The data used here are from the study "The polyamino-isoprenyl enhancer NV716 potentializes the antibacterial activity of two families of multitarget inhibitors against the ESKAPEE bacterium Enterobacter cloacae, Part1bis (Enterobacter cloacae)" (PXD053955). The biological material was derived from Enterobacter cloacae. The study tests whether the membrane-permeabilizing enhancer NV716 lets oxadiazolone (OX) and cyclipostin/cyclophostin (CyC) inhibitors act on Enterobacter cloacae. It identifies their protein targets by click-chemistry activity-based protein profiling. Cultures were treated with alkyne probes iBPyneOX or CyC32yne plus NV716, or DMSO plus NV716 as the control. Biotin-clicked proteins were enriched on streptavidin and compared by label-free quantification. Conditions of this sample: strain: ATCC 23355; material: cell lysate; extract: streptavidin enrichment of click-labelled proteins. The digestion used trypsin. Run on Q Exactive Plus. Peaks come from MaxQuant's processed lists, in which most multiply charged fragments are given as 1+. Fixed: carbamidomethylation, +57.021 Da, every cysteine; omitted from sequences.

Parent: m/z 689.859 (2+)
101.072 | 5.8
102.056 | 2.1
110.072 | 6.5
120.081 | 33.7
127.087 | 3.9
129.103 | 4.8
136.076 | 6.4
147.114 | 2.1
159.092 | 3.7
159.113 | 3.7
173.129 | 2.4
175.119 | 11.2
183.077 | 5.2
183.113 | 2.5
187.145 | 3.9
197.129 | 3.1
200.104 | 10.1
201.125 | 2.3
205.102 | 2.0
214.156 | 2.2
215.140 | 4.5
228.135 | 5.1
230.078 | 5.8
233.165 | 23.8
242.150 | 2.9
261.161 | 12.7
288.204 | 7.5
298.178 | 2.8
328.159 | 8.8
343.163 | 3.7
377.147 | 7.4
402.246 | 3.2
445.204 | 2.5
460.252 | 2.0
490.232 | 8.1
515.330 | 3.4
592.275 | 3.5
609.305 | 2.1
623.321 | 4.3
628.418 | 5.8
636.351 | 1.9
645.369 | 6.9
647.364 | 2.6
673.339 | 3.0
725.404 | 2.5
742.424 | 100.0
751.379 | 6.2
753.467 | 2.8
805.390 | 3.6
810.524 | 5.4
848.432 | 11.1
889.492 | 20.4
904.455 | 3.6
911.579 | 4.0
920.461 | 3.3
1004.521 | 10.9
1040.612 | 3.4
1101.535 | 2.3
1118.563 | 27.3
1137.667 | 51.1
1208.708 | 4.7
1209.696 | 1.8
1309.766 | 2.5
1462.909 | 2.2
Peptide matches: {"FLNDFPGAQTIR": "very strong"}
Elemental formula: C63H95N17O18
Calculated mass: 1377.7041 Da
Measured neutral mass: 1377.703 Da
Peak annotations:
y1 +R: 175.119
y2 +I: 288.204
y6: 645.369
y7 +P: 742.424
y8 +F: 889.492
y9 +D: 1004.521
y10 +N: 1118.563
b2 +FL: 261.161
b4 +ND: 490.232
y10-NH3: 1101.535
a2: 233.165
TI-CO internal: 187.145
TI-H2O internal: 197.129
AQ internal: 200.104
TI internal: 215.140
LN internal: 228.135
ND internal: 230.078
LND internal: 343.163
NDF internal: 377.147
imm(Q): 101.072
imm(F): 120.081